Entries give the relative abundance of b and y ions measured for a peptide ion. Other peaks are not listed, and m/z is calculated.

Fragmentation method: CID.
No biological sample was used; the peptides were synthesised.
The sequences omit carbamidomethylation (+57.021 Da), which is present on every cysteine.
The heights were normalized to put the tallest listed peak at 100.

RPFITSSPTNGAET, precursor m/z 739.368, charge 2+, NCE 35
<pre>
249.108 1 <y2>
254.161 1 <b2>
320.145 1 <y3>
377.167 1 <y4>
401.230 1 <b3>
491.210 2 <y5>
494.267 1 <b9(2+)>
514.314 10 <b4>
551.288 1 <b10(2+)>
579.799 8 <b11(2+)>
615.317 30 <b12(2+)>
615.361 30 <b5>
679.839 100 <b13(2+)>
689.310 17 <y7>
702.393 6 <b6>
776.342 4 <y8>
789.425 22 <b7>
863.374 2 <y9>
886.478 1 <b8>
964.422 6 <y10>
987.526 7 <b9>
1077.506 1 <y11>
1101.569 7 <b10>
1158.590 3 <b11>
1224.574 2 <y12>
1229.627 19 <b12>
1321.627 1 <y13>
1358.670 1 <b13>
</pre>

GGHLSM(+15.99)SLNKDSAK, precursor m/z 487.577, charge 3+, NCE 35
<pre>
147.113 14 <y1>
153.095 1 <y3(2+)>
183.100 7 <b4(2+)>
218.150 3 <y2>
226.616 4 <b5(2+)>
252.109 41 <b3>
274.656 3 <y5(2+)>
300.134 3 <b6(2+)>
305.182 68 <y3>
331.677 8 <y6(2+)>
343.650 5 <b7(2+)>
365.193 26 <b4>
388.219 5 <y7(2+)>
400.192 10 <b8(2+)>
420.209 9 <y4>
431.735 4 <y8(2+)>
452.225 10 <b5>
457.213 30 <b9(2+)>
505.253 9 <y9(2+)>
548.769 79 <y10(2+)>
578.774 100 <b11(2+)>
605.311 92 <y11(2+)>
622.290 17 <b12(2+)>
657.809 50 <b13(2+)>
662.347 42 <y6>
673.840 8 <y12(2+)>
686.293 13 <b7>
702.351 1 <y13(2+)>
775.431 4 <y7>
799.377 8 <b8>
862.463 6 <y8>
913.420 6 <b9>
1009.498 1 <y9>
1096.530 1 <y10>
</pre>

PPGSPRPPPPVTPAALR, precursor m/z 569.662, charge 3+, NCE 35
<pre>
175.119 1 <y1>
180.124 1 <y3(2+)>
195.113 1 <b2>
215.642 1 <y4(2+)>
252.134 1 <b3>
264.169 6 <y5(2+)>
296.664 3 <b6(2+)>
314.692 3 <y6(2+)>
339.166 2 <b4>
345.190 6 <b7(2+)>
359.240 1 <y3>
364.227 1 <y7(2+)>
393.716 10 <b8(2+)>
412.753 1 <y8(2+)>
430.277 2 <y4>
436.219 1 <b5>
442.243 9 <b9(2+)>
461.279 4 <y9(2+)>
490.769 2 <b10(2+)>
509.806 2 <y10(2+)>
527.330 17 <y5>
540.303 8 <b11(2+)>
558.332 8 <y11(2+)>
590.827 3 <b12(2+)>
592.320 4 <b6>
628.378 10 <y6>
636.383 1 <y12(2+)>
639.354 1 <b13(2+)>
684.909 16 <y13(2+)>
689.373 1 <b7>
710.391 3 <b15(2+)>
727.446 4 <y7>
728.425 8 <y14(2+)>
756.936 37 <y15(2+)>
766.933 3 <b16(2+)>
786.426 1 <b8>
805.462 100 <y16(2+)>
824.499 10 <y8>
883.478 1 <b9>
921.552 2 <y9>
980.531 1 <b10>
1018.604 1 <y10>
1079.600 1 <b11>
1115.657 1 <y11>
1180.647 1 <b12>
1455.843 1 <y14>
</pre>

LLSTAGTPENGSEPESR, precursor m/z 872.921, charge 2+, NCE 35
<pre>
262.151 2 <y2>
314.207 1 <b3>
391.194 1 <y3>
415.255 1 <b4>
438.196 1 <y8(2+)>
486.292 4 <b5>
488.246 30 <y4>
543.314 1 <b6>
551.244 1 <y10(2+)>
601.768 1 <y11(2+)>
617.289 6 <y5>
630.279 1 <y12(2+)>
644.361 10 <b7>
665.797 1 <y13(2+)>
704.321 2 <y6>
716.321 6 <y14(2+)>
759.837 16 <y15(2+)>
761.342 8 <y7>
816.379 1 <y16(2+)>
875.385 1 <y8>
984.500 3 <b10>
1004.428 1 <y9>
1041.521 1 <b11>
1101.481 100 <y10>
1128.553 1 <b12>
1202.528 10 <y11>
1257.596 14 <b13>
1259.550 32 <y12>
1330.587 7 <y13>
1354.649 1 <b14>
1431.635 1 <y14>
1483.691 2 <b15>
1518.667 2 <y15>
1570.723 1 <b16>
</pre>

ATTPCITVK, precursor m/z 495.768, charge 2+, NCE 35
<pre>
147.113 1 <y1>
173.092 7 <b2>
230.660 1 <y4(2+)>
246.181 1 <y2>
274.140 5 <b3>
310.675 1 <y5(2+)>
347.229 4 <y3>
359.202 22 <y6(2+)>
371.193 1 <b4>
409.726 99 <y7(2+)>
460.250 4 <y8(2+)>
460.313 4 <y4>
531.223 1 <b5>
620.344 2 <y5>
644.307 3 <b6>
717.396 100 <y6>
745.355 1 <b7>
818.444 42 <y7>
844.423 3 <b8>
919.492 1 <y8>
</pre>

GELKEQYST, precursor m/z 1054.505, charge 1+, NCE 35
<pre>
300.155 1 <b3>
370.161 1 <y3>
428.250 6 <b4>
498.219 2 <y4>
557.293 27 <b5>
627.262 3 <y5>
685.352 32 <b6>
755.357 19 <y6>
848.415 100 <b7>
868.441 48 <y7>
935.447 63 <b8>
997.484 1 <y8>
</pre>